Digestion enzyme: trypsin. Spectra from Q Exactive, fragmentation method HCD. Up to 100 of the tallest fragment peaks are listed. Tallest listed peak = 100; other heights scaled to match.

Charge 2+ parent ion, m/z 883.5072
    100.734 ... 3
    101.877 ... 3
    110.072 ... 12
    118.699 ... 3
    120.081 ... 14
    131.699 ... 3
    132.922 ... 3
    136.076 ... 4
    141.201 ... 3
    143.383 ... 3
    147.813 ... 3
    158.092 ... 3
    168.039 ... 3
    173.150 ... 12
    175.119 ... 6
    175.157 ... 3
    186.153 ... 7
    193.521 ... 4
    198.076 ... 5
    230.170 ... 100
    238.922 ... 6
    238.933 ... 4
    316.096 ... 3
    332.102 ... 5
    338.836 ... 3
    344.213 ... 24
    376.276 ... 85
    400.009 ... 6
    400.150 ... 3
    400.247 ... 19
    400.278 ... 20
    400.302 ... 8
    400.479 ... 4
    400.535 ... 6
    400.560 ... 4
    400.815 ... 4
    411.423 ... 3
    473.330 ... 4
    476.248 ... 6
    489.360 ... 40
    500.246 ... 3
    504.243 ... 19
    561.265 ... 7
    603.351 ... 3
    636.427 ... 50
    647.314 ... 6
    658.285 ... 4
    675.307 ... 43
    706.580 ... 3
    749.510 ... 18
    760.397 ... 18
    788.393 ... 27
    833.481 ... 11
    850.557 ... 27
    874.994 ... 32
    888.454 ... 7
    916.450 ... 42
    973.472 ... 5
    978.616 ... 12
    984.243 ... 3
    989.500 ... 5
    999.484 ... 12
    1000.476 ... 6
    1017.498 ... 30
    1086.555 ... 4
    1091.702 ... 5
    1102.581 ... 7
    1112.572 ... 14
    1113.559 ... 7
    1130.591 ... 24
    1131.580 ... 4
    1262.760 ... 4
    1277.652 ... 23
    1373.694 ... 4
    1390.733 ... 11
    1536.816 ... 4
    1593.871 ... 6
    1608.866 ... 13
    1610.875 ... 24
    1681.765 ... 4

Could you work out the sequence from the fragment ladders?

Given a precursor m/z of 883.5072 and a charge of 2+, the neutral mass equals 1765.000 Da.

y ions in order from the C-terminus, measured from water plus a proton (19.018):
y1 376.276: +357.258 = K(+229.16)
y2 489.360: +113.084 = L/I
y3 636.427: +147.067 = F
y4 749.510: +113.083 = L/I
y5 850.557: +101.047 = T
y6 978.616: +128.059 = Q
y7 1091.702: +113.086 = L/I
y9 1262.760: +171.058 = a gap that fits G + N (order open)
Last y -> MH+ (whole peptide): 503.25 = a gap that fits C(+57.02) + N, after taking off the terminal +229.16 (order open)

b ions in order from the N-terminus, measured from a proton (1.007):
b1 344.213: +343.206 = N with the terminal +229.16
b2 504.243: +160.030 = C(+57.02)
b3 561.265: +57.022 = G
b4 675.307: +114.042 = N
b5 788.393: +113.086 = L/I
b6 916.450: +128.057 = Q
b7 1017.498: +101.048 = T
b8 1130.591: +113.093 = L/I
b9 1277.652: +147.061 = F
b10 1390.733: +113.081 = L/I
Last b ion to whole peptide (MH+, less water): 357.26 = K(+229.16)

Answer: the peptide is [TMT6plex]-NC[Carbamidomethyl]GNLQTIFLK[TMT6plex], with calculated mass 1764.996 Da. Telling L from I takes more than these masses.

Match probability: 0.99
Assigned peaks: tag ion at 230.17, y1 at 376.28, y3 at 636.43, b4 at 675.31, b6 at 916.45, y2 at 489.36, prec-17^2 at 874.99, b7 at 1017.50, y5 at 850.56, b5 at 788.39, b1 at 344.21, b8 at 1130.59, b9 at 1277.65, b2 at 504.24, y4 at 749.51, a5 at 760.40, immonium F at 120.08, b8-18 at 1112.57, b7-18 at 999.48, y6 at 978.62, b10 at 1390.73, a8 at 1102.58, b3 at 561.27, a6 at 888.45, b8-17 at 1113.56, a4 at 647.31, a2 at 476.25, b7-17 at 1000.48, y7 at 1091.70, internal C[Carbamidomethyl]GN at 332.10, a7 at 989.50, y9 at 1262.76, b4-17 at 658.29